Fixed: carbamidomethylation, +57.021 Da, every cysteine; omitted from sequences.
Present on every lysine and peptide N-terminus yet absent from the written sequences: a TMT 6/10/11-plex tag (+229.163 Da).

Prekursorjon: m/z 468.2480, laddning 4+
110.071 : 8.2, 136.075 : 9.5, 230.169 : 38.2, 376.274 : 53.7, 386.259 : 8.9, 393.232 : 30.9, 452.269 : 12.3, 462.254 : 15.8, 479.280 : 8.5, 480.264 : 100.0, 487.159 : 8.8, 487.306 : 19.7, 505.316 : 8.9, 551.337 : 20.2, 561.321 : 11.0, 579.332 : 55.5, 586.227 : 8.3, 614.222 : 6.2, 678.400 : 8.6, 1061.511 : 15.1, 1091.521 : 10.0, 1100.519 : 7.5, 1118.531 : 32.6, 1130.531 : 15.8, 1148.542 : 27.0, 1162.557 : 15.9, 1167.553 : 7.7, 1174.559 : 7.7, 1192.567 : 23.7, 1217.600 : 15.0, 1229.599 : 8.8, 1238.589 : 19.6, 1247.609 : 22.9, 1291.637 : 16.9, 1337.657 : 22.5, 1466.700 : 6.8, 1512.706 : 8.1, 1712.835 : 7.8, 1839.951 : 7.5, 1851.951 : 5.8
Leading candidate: YSVVTYGASAVEK + a calcium ion in place of two protons (+37.947 Da) (site open) - good
Source protein: VWFA domain-containing protein (NEMVEDRAFT_v1g207953, A7S7E3); Location: 2803-2815; Species: Nematostella vectensis
Fragment assignments:
110.071 : 8.2 (none), 136.075 : 9.5 (immonium Y), 230.169 : 38.2 (tag ion), 376.274 : 53.7 (y1), 386.259 : 8.9 (none), 393.232 : 30.9 (b1), 452.269 : 12.3 (a2), 462.254 : 15.8 (b2-H2O), 479.280 : 8.5 (none), 480.264 : 100.0 (b2), 487.159 : 8.8 (none), 487.306 : 19.7 (none), 505.316 : 8.9 (none), 551.337 : 20.2 (a3), 561.321 : 11.0 (b3-H2O), 579.332 : 55.5 (b3), 586.227 : 8.3 (none), 614.222 : 6.2 (none), 678.400 : 8.6 (b4), 1061.511 : 15.1 (none), 1091.521 : 10.0 (y8), 1100.519 : 7.5 (none), 1118.531 : 32.6 (none), 1130.531 : 15.8 (none), 1148.542 : 27.0 (none), 1162.557 : 15.9 (none), 1167.553 : 7.7 (none), 1174.559 : 7.7 (y9-H2O), 1192.567 : 23.7 (y9), 1217.600 : 15.0 (none), 1229.599 : 8.8 (none), 1238.589 : 19.6 (none), 1247.609 : 22.9 (none), 1291.637 : 16.9 (y10), 1337.657 : 22.5 (none), 1466.700 : 6.8 (none), 1512.706 : 8.1 (none), 1712.835 : 7.8 (none), 1839.951 : 7.5 (none), 1851.951 : 5.8 (none)

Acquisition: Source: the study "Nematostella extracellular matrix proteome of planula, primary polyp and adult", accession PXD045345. Origin (species): Nematostella vectensis. Sample conditions: material: decellularized mesoglea (extracellular matrix). Cleavage enzyme: trypsin. Spectrometer: Q Exactive.